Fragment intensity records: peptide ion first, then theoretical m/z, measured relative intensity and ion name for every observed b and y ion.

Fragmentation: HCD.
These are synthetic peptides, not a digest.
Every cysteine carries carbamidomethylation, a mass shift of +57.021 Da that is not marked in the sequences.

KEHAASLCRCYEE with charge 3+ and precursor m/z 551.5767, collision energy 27
148.0604 <500> y1
233.6241 <40> b4²⁺
258.1448 <20> b2
269.1426 <120> b5²⁺
277.1030 <50> y2
312.6586 <100> b6²⁺
369.2007 <120> b7²⁺
395.2037 <60> b3
449.2160 <40> b8²⁺
458.6680 <20> y6²⁺
466.2408 <50> b4
515.2100 <20> y7²⁺
527.2665 <70> b9²⁺
537.2780 <60> b5
558.7261 <20> y8²⁺
607.2819 <300> b10²⁺
624.3100 <100> b6
688.8135 <680> b11²⁺
737.3940 <30> b7
753.3348 <1000> b12²⁺
756.2981 <40> y5
916.3287 <140> y6
1029.4128 <20> y7
1116.4448 <20> y8

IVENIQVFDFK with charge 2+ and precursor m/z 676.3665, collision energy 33
147.1128 <150> y1
213.1598 <880> b2
294.1812 <630> y2
342.2024 <110> b3
409.2082 <290> y3
456.2453 <220> b4
556.2766 <620> y4
569.3293 <90> b5
655.3450 <470> y5
783.4036 <490> y6
896.4876 <260> y7
1010.5306 <420> y8
1139.5731 <1000> y9
1238.6416 <190> y10

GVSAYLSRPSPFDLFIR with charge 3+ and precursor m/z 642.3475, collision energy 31
157.0972 <196> b2
175.1190 <54> y1
244.1292 <87> b3
315.1663 <22> b4
435.2714 <11> y3
454.2554 <22> y7²⁺
478.2296 <11> b5
546.2979 <22> y9²⁺
548.3555 <196> y4
591.3137 <11> b6
624.3484 <65> y10²⁺
663.3824 <33> y5
667.8644 <326> y11²⁺
678.3457 <33> b7
724.4064 <489> y12²⁺
805.9381 <761> y13²⁺
810.4509 <22> y6
834.4468 <11> b8
841.4567 <261> y14²⁺
875.9618 <43> b16²⁺
884.9727 <1000> y15²⁺
907.5036 <43> y7
1091.5884 <120> y9

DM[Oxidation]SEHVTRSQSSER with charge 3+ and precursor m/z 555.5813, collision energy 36
175.1190 <210> y1
263.0696 <140> b2
350.1017 <20> b3
391.1936 <20> y3
425.2123 <40> y7²⁺
475.7361 <350> y8²⁺
478.2256 <90> y4
525.2703 <560> y9²⁺
593.7998 <900> y10²⁺
606.2842 <50> y5
616.2031 <20> b5
658.3211 <320> y11²⁺
693.3162 <200> y6
701.8371 <1000> y12²⁺

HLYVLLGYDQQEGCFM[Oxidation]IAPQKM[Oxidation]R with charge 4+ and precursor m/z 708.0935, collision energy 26
175.1190 <105> y1
251.1503 <211> b2
338.1840 <105> y5²⁺
370.2287 <105> b6²⁺
398.7394 <158> b7²⁺
414.2136 <158> b3
513.2820 <421> b4
543.2512 <53> y13³⁺
577.2964 <158> y9²⁺
624.2797 <105> y15³⁺
626.3661 <1000> b5
657.3118 <158> y10²⁺
665.8431 <158> b11²⁺
675.3607 <368> y5
685.8225 <842> y11²⁺
730.3644 <53> b12²⁺
739.4501 <737> b6
746.3978 <105> y6
750.3438 <1000> y12²⁺
796.4716 <1000> b7
814.3731 <631> y13²⁺
838.8905 <105> b14²⁺
878.4024 <316> y14²⁺
935.9159 <368> y15²⁺
959.5349 <316> b8
1017.4475 <105> y16²⁺
1045.9583 <263> y17²⁺
1074.5619 <263> b9

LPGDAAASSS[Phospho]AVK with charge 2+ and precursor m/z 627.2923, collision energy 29
147.1128 <260> y1
211.1441 <180> b2
246.1812 <110> y2
383.1925 <150> b4
454.2296 <80> b5
525.2667 <70> b6
570.7502 <1000> y12²⁺
571.2487 <490> y5
596.3038 <70> b7
729.3179 <180> y7
800.3550 <160> y8
871.3921 <110> y9
1008.4034 <60> b11
1043.4406 <240> y11
1140.4933 <60> y12

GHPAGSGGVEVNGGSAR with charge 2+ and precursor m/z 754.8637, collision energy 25
195.0876 <300> b2
363.1775 <50> b4
420.1990 <20> b5
447.2310 <10> y5
507.2310 <20> b6
561.2739 <20> y6
564.2525 <10> b7
657.8235 <1000> y15²⁺
660.3423 <30> y7
720.3423 <20> b9
726.3529 <10> y16²⁺
789.3849 <40> y8
888.4534 <20> y9
945.4749 <20> y10
948.4534 <10> b11
1002.4963 <50> y11
1089.5283 <30> y12
1146.5498 <100> y13
1217.5869 <40> y14
1314.6396 <440> y15

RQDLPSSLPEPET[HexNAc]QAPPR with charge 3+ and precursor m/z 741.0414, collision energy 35
175.1190 <300> y1
272.1717 <100> y2
285.1670 <40> b2
369.2245 <370> y3
400.1939 <1000> b3
440.2616 <120> y4
513.2780 <450> b4
568.3202 <50> y5
719.3646 <30> y11²⁺
784.3948 <400> b7
872.4472 <50> y6
897.4789 <610> b8
1001.4898 <790> y7
1098.5426 <280> y8
1123.5742 <560> b10
1324.6379 <250> y10
1349.6696 <100> b12

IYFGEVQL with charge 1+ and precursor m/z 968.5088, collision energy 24
260.1605 <140> y2
277.1547 <70> b2
359.2289 <140> y3
424.2231 <90> b3
545.2930 <110> y5
610.2871 <460> b5
692.3614 <470> y6
709.3555 <1000> b6
837.4141 <730> b7
855.4247 <60> y7

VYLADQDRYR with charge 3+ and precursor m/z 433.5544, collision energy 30
175.1190 <90> y1
247.6453 <90> y3²⁺
263.1390 <80> b2
338.1823 <30> y2
369.1881 <240> y5²⁺
426.7016 <50> y6²⁺
462.2201 <270> y7²⁺
494.2834 <40> y3
518.7621 <1000> y8²⁺
600.2938 <570> y9²⁺

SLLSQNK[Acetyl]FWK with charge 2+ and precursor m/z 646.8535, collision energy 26
147.1128 <140> y1
201.1234 <680> b2
314.2074 <190> b3
333.1921 <180> y2
401.2395 <50> b4
446.7374 <70> y6²⁺
480.2605 <120> y3
490.2534 <100> y7²⁺
529.2980 <20> b5
546.7955 <460> y8²⁺
603.3375 <30> y9²⁺
643.3409 <20> b6
650.3661 <70> y4
764.4090 <230> y5
813.4465 <30> b7
892.4676 <220> y6
960.5149 <30> b8
979.4996 <1000> y7
1092.5836 <480> y8
1146.5942 <30> b9

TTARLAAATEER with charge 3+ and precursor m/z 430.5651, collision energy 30
175.1190 <70> y1
203.1026 <180> b2
215.6241 <20> b4²⁺
267.6295 <70> y4²⁺
272.1661 <20> b5²⁺
304.1616 <370> y2
307.6847 <50> b6²⁺
343.2032 <40> b7²⁺
430.2408 <390> b4
433.2041 <260> y3
508.7778 <40> y9²⁺
534.2518 <510> y4
543.3250 <70> b5
544.2964 <1000> y10²⁺
594.8202 <670> y11²⁺
605.2889 <310> y5
614.3621 <210> b6
676.3260 <230> y6
685.3992 <250> b7
747.3632 <50> y7
756.4363 <110> b8
860.4472 <40> y8

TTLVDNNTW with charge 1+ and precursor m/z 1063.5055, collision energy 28
203.1026 <333> b2
205.0972 <240> y1
306.1448 <293> y2
316.1867 <1000> b3
415.2551 <413> b4
530.2820 <253> b5
644.3250 <400> b6
758.3679 <253> b7

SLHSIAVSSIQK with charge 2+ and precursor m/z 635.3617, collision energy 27
147.1128 <70> y1
201.1234 <30> b2
275.1714 <70> y2
338.1823 <340> b3
388.2554 <10> y3
425.2143 <140> b4
475.2875 <50> y4
535.3036 <1000> y10²⁺
538.2984 <80> b5
562.3195 <120> y5
591.8457 <30> y11²⁺
609.3355 <100> b6
661.3879 <120> y6
708.4039 <70> b7
732.4250 <310> y7
795.4359 <50> b8
845.5091 <190> y8
882.4680 <20> b9
932.5411 <500> y9
995.5520 <10> b10
1069.6000 <60> y10
1123.6106 <40> b11